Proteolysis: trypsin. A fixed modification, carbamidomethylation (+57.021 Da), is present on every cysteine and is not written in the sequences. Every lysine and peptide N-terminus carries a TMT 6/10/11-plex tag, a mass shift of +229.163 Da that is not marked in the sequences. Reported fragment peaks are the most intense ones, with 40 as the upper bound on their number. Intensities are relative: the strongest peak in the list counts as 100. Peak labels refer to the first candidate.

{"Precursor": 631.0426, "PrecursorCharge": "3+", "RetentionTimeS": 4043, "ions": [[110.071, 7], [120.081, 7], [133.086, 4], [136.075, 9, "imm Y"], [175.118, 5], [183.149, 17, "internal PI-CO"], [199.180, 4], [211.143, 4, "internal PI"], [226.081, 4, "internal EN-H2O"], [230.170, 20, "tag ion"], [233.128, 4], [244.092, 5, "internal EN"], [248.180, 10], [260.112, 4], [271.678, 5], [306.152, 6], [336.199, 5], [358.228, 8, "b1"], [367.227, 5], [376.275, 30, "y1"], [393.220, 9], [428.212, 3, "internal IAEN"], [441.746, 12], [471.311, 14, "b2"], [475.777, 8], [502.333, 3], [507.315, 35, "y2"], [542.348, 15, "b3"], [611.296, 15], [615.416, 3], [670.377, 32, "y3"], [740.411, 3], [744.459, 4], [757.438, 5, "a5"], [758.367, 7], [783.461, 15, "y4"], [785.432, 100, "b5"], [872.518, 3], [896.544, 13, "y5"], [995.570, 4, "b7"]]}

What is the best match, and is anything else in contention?
QIAENPILLYMK
Estimated confidence: 0.99
Lower-ranked matches: none

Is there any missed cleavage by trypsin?
Zero.

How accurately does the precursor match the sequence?
The mass error is +0.3 ppm, as the calculated m/z is 631.0424.

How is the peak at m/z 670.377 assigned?
Ion: y3. m/z: 670.377. Corresponds to the last 3 residues (YMK), charge 1+.